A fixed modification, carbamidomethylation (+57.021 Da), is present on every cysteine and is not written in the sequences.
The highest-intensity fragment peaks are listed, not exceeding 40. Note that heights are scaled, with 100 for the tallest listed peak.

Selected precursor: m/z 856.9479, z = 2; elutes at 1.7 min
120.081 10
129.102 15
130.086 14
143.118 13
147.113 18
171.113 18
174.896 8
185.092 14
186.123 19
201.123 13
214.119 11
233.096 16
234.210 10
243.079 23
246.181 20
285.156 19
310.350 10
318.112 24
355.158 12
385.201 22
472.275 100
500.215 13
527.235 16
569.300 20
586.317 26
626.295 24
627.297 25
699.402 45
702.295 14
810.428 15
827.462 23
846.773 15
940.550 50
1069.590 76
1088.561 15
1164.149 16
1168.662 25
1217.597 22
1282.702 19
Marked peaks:
- 129.102: y1-H2O
- 130.086: y1-NH3
- 143.118: internal GL-CO
- 147.113: y1
- 171.113: internal GL
- 186.123: internal NV-CO
- 214.119: internal NV
- 233.096: a2
- 243.079: b2-H2O
- 246.181: y2
- 285.156: internal GLN
- 318.112: b3
- 472.275: y4
- 586.317: y5
- 626.295: b6-H2O
- 699.402: y6
- 810.428: y7-NH3
- 827.462: y7
- 940.550: y8
- 1069.590: y9
- 1168.662: y10
- 1282.702: y11
Shortlist:
1) EMGLNVELQINPEVK | confident, 99%
Chemical formula: C74H125N19O25S | Calculated monoisotopic mass: 1711.8815 Da | Precursor mass error: -0.1 ppm | Explained intensity: 71% | Bonds covered: 11 of 14 | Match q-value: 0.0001

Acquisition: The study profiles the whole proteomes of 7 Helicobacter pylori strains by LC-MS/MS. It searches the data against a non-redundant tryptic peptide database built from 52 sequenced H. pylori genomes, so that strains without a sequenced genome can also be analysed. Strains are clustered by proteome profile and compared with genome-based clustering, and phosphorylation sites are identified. Conditions of this sample: organism: Helicobacter pylori. The digest was prepared with trypsin.